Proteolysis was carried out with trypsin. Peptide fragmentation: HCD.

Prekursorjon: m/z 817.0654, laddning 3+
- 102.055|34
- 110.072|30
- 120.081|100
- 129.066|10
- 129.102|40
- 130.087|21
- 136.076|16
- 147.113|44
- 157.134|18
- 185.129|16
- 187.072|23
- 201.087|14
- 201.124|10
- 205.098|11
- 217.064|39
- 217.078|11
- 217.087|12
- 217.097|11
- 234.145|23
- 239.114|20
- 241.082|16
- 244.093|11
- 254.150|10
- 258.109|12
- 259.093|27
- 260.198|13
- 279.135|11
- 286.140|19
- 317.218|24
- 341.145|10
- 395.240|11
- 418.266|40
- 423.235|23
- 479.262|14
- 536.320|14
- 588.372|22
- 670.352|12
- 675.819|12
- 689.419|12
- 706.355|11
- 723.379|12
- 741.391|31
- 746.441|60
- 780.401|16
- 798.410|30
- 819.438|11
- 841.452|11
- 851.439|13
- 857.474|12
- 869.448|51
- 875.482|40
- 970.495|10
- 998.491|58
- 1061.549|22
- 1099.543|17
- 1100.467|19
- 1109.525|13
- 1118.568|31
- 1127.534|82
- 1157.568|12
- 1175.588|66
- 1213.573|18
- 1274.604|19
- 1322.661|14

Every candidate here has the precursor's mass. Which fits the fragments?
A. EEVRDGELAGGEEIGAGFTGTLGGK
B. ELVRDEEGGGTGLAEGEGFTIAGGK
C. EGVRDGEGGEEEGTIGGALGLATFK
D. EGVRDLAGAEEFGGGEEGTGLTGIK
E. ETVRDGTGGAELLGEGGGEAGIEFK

Which one? D, EGVRDLAGAEEFGGGEEGTGLTGIK. Per candidate, the matched b and y ions number 2 for A, 1 for B, 4 for C, 22 for D and 1 for E.

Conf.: high
Peak annotations:
Imm-F 120.081
b11 1127.534
y13 1175.588
y8 746.441
b10 998.491
b9 869.448
y1 147.113
y1-H2O 129.102
y9 875.482
y4 418.266
a1 102.055
b7 741.391
y12 1118.568
b8 798.410
int(EE) 259.093
y3 317.218
b2 187.072
y6 588.372
y11 1061.549
y1-NH3 130.087
b3 286.140
b12 1274.604
a11 1099.543
int(EE-H2O) 241.082
b8-H2O 780.401
y14 1322.661
int(AE) 201.087
b9-H2O 851.439
y2 260.198
b11-H2O 1109.525
b6 670.352
y7 689.419
int(GAE) 258.109
y9-H2O 857.474
b7-H2O 723.379
int(GGE) 244.093
int(FG) 205.098
a9 841.452
b5^2+ 279.135
a10 970.495
int(AG) 129.066
y4-NH3^2+ 201.124
Probably mixed in: AITHLNNNFM(ox)FGQKLNVC(cam)VSK, 3+, precursor 817.75. Ions: b2 185.129, y2 234.145, b4 423.235, b5 536.320, y6 706.355, y7 819.438